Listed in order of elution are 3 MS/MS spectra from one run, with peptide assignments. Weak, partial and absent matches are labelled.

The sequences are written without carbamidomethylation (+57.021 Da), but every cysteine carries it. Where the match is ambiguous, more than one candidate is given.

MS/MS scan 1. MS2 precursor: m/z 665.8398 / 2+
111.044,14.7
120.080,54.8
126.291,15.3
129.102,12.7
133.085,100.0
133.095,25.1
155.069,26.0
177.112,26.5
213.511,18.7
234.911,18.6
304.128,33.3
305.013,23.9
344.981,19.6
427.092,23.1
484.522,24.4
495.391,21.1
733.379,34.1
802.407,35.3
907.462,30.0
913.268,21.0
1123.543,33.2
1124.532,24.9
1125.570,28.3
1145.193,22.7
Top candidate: KFVESAASSFSVA at M+1
How sure: low
Ion assignments:
m/z 120.080: imm F
m/z 733.379: b7
m/z 802.407: b8-H2O
m/z 907.462: b9
m/z 1123.543: b11-H2O
m/z 1124.532: b11-NH3

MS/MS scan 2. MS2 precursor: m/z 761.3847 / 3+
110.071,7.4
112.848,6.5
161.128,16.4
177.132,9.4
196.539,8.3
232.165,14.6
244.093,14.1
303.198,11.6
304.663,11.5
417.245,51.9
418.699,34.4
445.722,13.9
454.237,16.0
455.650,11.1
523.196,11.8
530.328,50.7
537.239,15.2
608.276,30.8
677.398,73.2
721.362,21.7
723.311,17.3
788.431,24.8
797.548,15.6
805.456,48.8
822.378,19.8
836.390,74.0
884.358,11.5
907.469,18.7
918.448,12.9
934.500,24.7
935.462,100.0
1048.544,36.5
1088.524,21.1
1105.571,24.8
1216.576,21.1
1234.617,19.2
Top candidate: LTYTLDEIEGPLEVSSDGTIK at M+2
How sure: low
Ion assignments:
m/z 836.390: b7
m/z 918.448: y9-NH3
m/z 935.462: y9
m/z 1048.544: y10

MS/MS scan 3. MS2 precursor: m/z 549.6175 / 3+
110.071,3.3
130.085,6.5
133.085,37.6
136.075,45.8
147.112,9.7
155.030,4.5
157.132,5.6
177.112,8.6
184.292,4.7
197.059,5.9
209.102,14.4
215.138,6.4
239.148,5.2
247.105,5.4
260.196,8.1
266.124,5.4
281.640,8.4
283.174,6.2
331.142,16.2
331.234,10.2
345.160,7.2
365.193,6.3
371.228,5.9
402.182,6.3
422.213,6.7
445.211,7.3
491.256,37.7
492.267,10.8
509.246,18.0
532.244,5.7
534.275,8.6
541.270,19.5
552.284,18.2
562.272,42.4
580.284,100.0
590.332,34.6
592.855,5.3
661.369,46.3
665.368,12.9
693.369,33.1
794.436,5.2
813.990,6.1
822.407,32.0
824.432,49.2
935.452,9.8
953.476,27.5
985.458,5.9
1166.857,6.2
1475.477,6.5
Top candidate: HAGVGSAIEYAVCALK at M+1
How sure: high
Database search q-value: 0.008
Ion assignments:
m/z 110.071: imm H
m/z 130.085: y1-NH3
m/z 136.075: imm Y
m/z 147.112: y1
m/z 209.102: b2
m/z 260.196: y2
m/z 266.124: b3
m/z 281.640: b7-H2O++
m/z 331.142: internal AVC
m/z 331.234: y3
m/z 345.160: internal CAL
m/z 365.193: b4
m/z 402.182: internal AVCA
m/z 422.213: b5
m/z 509.246: b6
m/z 552.284: a7
m/z 562.272: b7-H2O
m/z 580.284: b7
m/z 590.332: y5
m/z 661.369: y6
m/z 665.368: a8
m/z 693.369: b8
m/z 822.407: b9
m/z 824.432: y7
m/z 953.476: y8

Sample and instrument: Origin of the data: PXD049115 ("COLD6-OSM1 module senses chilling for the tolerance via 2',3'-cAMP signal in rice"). The origin of the sample is Oryza sativa. Proteolytic enzyme: trypsin. Precursors were fragmented using HCD; instrument: Orbitrap Fusion Lumos.